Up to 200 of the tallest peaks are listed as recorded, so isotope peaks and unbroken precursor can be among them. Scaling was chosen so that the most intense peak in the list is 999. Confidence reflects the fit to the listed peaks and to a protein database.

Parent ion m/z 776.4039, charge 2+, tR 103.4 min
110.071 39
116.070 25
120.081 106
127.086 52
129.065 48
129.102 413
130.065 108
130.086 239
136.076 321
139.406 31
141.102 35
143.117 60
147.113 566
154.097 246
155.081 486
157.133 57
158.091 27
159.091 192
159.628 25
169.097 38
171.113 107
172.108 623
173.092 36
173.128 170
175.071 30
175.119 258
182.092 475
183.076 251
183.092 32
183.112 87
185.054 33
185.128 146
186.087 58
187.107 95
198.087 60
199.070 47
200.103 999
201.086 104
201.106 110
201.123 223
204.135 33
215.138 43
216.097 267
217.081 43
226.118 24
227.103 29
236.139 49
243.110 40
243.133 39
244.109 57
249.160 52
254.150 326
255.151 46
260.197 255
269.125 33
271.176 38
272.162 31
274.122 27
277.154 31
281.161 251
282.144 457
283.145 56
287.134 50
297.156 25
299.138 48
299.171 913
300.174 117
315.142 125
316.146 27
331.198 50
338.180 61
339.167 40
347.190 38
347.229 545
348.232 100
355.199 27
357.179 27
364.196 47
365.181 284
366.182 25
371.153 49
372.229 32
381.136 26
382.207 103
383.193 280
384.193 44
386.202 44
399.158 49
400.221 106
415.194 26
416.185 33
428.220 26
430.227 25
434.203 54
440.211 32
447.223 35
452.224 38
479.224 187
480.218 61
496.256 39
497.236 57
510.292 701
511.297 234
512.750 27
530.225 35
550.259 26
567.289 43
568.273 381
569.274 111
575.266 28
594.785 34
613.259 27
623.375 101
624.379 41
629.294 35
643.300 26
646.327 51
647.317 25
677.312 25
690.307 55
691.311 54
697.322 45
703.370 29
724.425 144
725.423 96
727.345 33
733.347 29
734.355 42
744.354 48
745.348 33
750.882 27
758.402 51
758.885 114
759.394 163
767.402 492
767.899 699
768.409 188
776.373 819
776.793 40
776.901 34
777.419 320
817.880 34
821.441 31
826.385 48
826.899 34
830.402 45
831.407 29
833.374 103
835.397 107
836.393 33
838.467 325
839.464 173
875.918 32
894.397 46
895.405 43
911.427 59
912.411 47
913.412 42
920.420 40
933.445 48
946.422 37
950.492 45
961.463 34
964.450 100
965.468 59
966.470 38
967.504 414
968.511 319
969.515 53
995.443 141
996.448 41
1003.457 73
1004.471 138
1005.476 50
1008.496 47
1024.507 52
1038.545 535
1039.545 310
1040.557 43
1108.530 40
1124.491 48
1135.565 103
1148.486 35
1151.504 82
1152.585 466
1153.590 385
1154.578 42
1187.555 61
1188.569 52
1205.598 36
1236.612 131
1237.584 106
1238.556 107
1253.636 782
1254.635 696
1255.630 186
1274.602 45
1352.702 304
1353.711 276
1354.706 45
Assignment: QAVTNAENTIYSIK (high, 99%)
Formula: C67H110N18O24
Calculated monoisotopic mass: 1550.7940 Da
Bond coverage: 12 of 13
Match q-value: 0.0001
Observed mass: 1550.793 Da
Stretches of unproven order: Q1-A2
Assignments:
| m/z | ion |
|---|---|
| 200.103 | b2 |
| 299.171 | b3 |
| 1253.636 | y11 |
| 510.292 | y4 |
| 767.899 | precursor-H2O^2+ isotope |
| 1254.635 | y11 isotope |
| 172.108 | a2 |
| 147.113 | y1 |
| 347.229 | y3 |
| 1038.545 | y9 |
| 767.402 | precursor-H2O^2+ |
| 182.092 | b2-H2O |
| 1152.585 | y10 |
| 282.144 | b3-NH3 |
| 967.504 | y8 |
| 129.102 | y1-H2O |
| 1153.590 | y10 isotope |
| 568.273 | b6-NH3 |
| 254.150 | internal AVT-H2O |
| 838.467 | y7 |
| 136.076 | Imm-Y |
| 968.511 | y8 isotope |
| 1039.545 | y9 isotope |
| 1352.702 | y12 |
| 383.193 | b4-NH3 |
| 1353.711 | y12 isotope |
| 216.097 | internal TN |
| 260.197 | y2 |
| 281.161 | b3-H2O |
| 183.076 | b2-NH3 |
| 130.086 | y1-NH3 |
| 511.297 | y4 isotope |
| 201.123 | internal VT |
| 1255.630 | y11 2nd isotope |
| 839.464 | y7 isotope |
| 173.128 | internal VT-CO |
| 724.425 | y6 |
| 1236.612 | y11-NH3 |
| 300.174 | b3 isotope |
| 569.274 | b6-NH3 isotope |
| 201.106 | b2 isotope |
| 171.113 | internal AV |
| 400.221 | b4 |
| 201.086 | internal AE |
| 382.207 | b4-H2O |
| 1135.565 | y10-NH3 |
| 623.375 | y5 |
| 348.232 | y3 isotope |
| 725.423 | y6 isotope |
| 183.112 | internal VT-H2O |
| 198.087 | internal TN-H2O |
| 143.117 | internal AV-CO |
| 911.427 | b9-H2O |
| 186.087 | internal NA |
| 497.236 | b5-NH3 |
| 283.145 | b3-NH3 isotope |
| 969.515 | y8 2nd isotope |
| 1024.507 | b10-H2O |
| 249.160 | internal IY-CO |
| 287.134 | internal TNA |
| 912.411 | b9-NH3 |
| 255.151 | internal AVT-H2O isotope |
| 1274.602 | b12-H2O |
| 697.322 | b7-NH3 |
| 1354.706 | y12 2nd isotope |
| 384.193 | b4-NH3 isotope |
| 386.202 | internal AVTN |
| 1040.557 | y9 2nd isotope |
| 215.138 | internal TI |
| 567.289 | b6-H2O |
| 913.412 | b9-NH3 isotope |
| 624.379 | y5 isotope |
| 496.256 | b5-H2O |
| 271.176 | a3 |
| 173.092 | internal AE-CO |
| 269.125 | internal TNA-H2O |
| 272.162 | internal AVT |
| 821.441 | y7-NH3 |
| 277.154 | internal IY |
| 703.370 | y13-H2O^2+ |
| 158.091 | internal NA-CO |

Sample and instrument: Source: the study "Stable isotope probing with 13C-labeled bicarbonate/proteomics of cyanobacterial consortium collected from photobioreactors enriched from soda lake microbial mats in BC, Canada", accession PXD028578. The sample: organism: cyanobacterial consortium (Candidatus Phormidium alkaliphilum with heterotrophic bacteria); material: cell pellet; treatment: 13C-bicarbonate (2% 13C); setting: stirred photobioreactor, 16:8 h light:dark. Digestion: trypsin. Acquisition: HCD on Q Exactive.